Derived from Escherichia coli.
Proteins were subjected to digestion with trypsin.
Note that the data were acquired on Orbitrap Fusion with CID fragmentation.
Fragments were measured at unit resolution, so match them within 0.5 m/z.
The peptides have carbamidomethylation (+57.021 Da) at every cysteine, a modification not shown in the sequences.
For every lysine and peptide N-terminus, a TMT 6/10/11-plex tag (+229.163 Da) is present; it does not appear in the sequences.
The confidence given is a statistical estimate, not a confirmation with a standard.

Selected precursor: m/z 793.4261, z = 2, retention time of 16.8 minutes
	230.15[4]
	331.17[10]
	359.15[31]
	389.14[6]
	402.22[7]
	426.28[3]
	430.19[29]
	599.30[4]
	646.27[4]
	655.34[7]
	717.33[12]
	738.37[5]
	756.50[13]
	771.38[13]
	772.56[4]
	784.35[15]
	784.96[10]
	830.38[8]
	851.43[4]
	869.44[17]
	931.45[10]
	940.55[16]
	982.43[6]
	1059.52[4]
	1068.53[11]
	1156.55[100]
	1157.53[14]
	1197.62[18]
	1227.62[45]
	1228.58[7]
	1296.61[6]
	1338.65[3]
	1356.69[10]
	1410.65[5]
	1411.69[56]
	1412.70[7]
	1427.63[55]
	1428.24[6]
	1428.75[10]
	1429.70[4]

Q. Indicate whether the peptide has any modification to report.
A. The answer is no.

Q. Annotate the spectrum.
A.
* 389.14 = y3
* 646.27 = y5
* 717.33 = y6
* 830.38 = y7
* 931.45 = y8
* 1059.52 = y9
* 1156.55 = y10
* 1227.62 = y11
* 359.15 = b1
* 430.19 = b2
* 655.34 = b4
* 756.50 = b5
* 869.44 = b6
* 940.55 = b7
* 1068.53 = b8
* 1197.62 = b9
* 1296.61 = b10
* 1411.69 = b11
* 738.37 = b5-H2O
* 851.43 = b6-H2O
* 331.17 = a1
* 402.22 = a2
* 784.35 = precursor-H2O++
* 1157.53 = y10 M+1
* 1228.58 = y11 M+1
* 1412.70 = b11 M+1

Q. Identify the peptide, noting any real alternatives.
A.
#1 EAPQTLAQEVDR (prob. 99%)

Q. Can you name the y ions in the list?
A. y3, y5, y6, y7, y8, y9, y10 and y11.

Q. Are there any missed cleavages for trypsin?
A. No site was missed.

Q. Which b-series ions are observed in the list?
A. b1, b2, b4, b5, b6, b7, b8, b9, b10 and b11.

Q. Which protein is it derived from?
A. Protein YdgA (ydgA, P77804), residues 386 to 397.